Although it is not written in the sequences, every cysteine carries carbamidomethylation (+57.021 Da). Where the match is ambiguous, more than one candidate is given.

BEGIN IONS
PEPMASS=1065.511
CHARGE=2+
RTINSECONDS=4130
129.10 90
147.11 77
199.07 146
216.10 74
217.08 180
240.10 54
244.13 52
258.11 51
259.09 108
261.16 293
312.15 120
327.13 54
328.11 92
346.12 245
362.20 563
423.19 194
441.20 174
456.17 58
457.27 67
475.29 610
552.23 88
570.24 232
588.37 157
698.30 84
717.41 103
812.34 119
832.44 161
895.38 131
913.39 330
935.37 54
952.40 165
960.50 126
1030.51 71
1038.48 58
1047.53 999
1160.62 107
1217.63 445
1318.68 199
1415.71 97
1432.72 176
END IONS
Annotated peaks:
129.10 y1-18
147.11 y1
199.07 int SE-18
216.10 int NT
217.08 int SE
240.10 int EQ-18
244.13 y2-17
258.11 int EQ
259.09 int EE
261.16 y2
312.15 b3
328.11 int SEE-18
346.12 int SEE
362.20 y3
423.19 b4-18
441.20 b4
457.27 y4-18
475.29 y4
552.23 b5-18
570.24 b5
588.37 y5
698.30 b6
717.41 y6
812.34 b7
832.44 y7
895.38 b8-18
913.39 b8
952.40 b9-18
960.50 y8
1030.51 y9-17
1047.53 y9
1160.62 y10
1217.63 y11
1318.68 y12
1432.72 y13
Putative peptide: [Gln->pyro-Glu]-QLSEEQNTGISQDEILTNK
Confidence: very strong, 99%
Other possibilities: none
Mods: cyclisation to pyroglutamate on the N-terminus
Molecular formula: C88H144N24O37
Calculated monoisotopic mass: 2129.0124 Da
Matched intensity: 96%
Cleavages seen: 16 of 18
Neutral mass: 2129.007 Da
Order taken from the database: Q1-S3

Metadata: Biological source: Homo sapiens. enzyme=trypsin. Spectra were acquired by HCD fragmentation.